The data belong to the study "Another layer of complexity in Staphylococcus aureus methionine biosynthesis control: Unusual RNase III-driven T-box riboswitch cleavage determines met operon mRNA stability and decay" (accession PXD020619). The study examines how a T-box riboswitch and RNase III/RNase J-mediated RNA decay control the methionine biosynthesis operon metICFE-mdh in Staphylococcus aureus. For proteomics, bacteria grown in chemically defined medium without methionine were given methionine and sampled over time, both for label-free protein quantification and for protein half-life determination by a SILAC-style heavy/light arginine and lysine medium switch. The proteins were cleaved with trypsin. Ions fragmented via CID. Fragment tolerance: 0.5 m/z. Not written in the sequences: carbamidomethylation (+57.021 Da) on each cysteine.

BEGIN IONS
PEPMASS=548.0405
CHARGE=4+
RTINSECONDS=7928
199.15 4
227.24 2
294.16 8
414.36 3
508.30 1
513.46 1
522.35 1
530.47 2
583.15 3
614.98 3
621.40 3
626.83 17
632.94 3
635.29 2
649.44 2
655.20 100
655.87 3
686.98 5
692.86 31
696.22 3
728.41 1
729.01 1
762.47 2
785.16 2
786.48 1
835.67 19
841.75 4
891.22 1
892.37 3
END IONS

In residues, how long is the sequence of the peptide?
It contains 18 residues.

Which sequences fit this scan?
LLTDAYKDLLKEYDVDFK (very strong, 99%)

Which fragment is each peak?
199.15 → a2
227.24 → b2
294.16 → y2
583.15 → y14+++
621.40 → y15+++
632.94 → b16+++
655.20 → y16+++
692.86 → y11++ or y17+++
841.75 → b14++

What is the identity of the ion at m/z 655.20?
m/z 655.20 is assigned as y16+++, that is, the last 16 residues (TDAYKDLLKEYDVDFK), charge 3+.

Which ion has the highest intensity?
m/z 655.20: y16+++, the last 16 residues (TDAYKDLLKEYDVDFK), charge 3+.

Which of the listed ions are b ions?
b2, b14 and b16.